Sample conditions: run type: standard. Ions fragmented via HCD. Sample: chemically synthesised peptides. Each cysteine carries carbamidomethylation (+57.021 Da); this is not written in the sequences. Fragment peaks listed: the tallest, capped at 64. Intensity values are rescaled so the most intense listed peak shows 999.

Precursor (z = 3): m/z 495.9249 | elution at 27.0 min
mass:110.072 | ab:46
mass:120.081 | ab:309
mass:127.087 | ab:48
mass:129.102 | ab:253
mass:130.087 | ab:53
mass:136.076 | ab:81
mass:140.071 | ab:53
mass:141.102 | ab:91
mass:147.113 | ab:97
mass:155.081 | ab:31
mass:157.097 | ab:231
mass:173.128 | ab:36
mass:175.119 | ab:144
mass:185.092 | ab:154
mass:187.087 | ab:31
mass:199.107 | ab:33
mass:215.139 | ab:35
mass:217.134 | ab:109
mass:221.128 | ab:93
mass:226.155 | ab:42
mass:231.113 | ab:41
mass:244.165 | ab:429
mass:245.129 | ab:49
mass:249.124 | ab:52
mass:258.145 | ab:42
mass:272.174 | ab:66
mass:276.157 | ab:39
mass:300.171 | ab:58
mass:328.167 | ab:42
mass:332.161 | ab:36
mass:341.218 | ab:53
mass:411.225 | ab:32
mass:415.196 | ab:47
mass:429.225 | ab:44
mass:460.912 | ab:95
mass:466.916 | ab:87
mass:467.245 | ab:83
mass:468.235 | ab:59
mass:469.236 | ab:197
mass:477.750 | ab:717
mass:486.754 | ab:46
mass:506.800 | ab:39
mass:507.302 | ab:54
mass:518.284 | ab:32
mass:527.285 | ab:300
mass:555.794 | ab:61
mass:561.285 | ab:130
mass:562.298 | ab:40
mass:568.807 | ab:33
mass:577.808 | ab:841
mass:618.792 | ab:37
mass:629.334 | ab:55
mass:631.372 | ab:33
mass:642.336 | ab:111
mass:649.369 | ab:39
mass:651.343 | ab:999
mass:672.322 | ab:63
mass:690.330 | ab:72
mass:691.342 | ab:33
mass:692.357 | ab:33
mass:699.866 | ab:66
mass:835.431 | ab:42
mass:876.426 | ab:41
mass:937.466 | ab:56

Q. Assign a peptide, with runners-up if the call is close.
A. SPFTVPPRTPACR [0.99]

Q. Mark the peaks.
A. 120.081 imm. F; 157.097 a2+; 175.119 y1+; 185.092 b2+; 199.107 TP internal; 217.134 PF-CO internal; 221.128 FT-CO internal; 231.113 FT-H2O internal; 245.129 PF internal; 249.124 FT internal; 332.161 b3+; 415.196 b4-H2O+; 429.225 y7++; 466.916 y12+++; 469.236 y8-NH3++; 477.750 y8++; 518.284 y9-H2O++; 527.285 y9++; 568.807 y10-H2O++; 577.808 y10++; 629.334 b6+; 642.336 y11-H2O++; 651.343 y11++; 699.866 y12++; 937.466 y8-NH3+